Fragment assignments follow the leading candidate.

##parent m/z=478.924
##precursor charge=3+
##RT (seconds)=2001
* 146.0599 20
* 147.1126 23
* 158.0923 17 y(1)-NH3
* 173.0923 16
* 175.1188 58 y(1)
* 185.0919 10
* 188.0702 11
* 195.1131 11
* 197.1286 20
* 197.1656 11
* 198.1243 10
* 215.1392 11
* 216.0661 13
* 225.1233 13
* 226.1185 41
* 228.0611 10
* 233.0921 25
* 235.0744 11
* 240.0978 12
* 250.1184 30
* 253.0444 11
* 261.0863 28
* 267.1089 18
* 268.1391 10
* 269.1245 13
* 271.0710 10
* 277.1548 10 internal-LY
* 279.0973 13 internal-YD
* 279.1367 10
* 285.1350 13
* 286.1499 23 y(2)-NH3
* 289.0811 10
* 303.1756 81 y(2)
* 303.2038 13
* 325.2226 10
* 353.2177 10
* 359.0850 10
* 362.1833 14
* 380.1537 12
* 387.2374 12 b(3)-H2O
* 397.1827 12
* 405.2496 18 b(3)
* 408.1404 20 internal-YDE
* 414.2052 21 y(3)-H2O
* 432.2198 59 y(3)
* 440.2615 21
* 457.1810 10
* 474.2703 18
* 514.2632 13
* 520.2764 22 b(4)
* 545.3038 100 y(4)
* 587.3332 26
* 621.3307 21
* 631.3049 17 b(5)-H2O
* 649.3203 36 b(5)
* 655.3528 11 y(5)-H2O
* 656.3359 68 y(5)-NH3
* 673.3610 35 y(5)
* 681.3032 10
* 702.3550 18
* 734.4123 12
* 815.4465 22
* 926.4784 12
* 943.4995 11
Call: KLYDELQLEQR, 0.99
Modified residues: none
Monoisotopic mass: 1433.7514 Da
From protein: Farnesyl pyrophosphate synthase (MMYC01_203639, A0A175W5H8)
Protein positions: 295-305
Taxon: Madurella mycetomatis
Order not shown by the fragments: K1-Y3

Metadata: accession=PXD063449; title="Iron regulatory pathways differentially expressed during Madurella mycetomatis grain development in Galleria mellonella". This one is from Madurella mycetomatis. Recorded for this sample: strain: MM55; material: mycelia; treatment: iron limitation; time: 7 days; medium: iron-deplete yeast nitrogen base with glucose and glutamine, pH 6.5; extract: SDS lysate, FASP tryptic digest. enzyme=trypsin. Fragmentation: HCD; instrument: Q Exactive.